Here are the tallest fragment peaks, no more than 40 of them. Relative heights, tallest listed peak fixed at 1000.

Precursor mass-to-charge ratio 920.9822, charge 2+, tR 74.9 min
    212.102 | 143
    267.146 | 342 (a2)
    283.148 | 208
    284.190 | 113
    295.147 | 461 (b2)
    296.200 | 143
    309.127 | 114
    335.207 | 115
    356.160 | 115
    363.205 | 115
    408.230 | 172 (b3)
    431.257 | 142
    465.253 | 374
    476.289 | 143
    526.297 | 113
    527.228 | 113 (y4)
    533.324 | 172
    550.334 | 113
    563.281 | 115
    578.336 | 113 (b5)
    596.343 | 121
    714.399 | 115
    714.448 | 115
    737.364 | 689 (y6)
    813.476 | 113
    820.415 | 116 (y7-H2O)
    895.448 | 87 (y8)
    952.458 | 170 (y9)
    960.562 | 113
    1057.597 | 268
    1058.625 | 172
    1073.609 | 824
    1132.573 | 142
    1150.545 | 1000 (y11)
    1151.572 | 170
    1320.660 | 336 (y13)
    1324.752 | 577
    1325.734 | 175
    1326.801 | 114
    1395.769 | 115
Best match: FFILGLPTGGTPLGC(cam)YK (99%)
Modifications: carbamidomethylation on C15
Molecular formula: C88H133N19O22S
Monoisotopic mass: 1839.9593 Da
Share of listed intensity explained: 40%
Backbone bonds with an ion: 9 of 16
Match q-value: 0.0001
Precursor neutral mass: 1839.950 Da
Residues the ladder does not order: P7-T8, G10-T11, P12-L13, G14-K17

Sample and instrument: Biological source: Oncorhynchus mykiss. Proteolysis was carried out with trypsin. Analysis was carried out on TripleTOF 5600.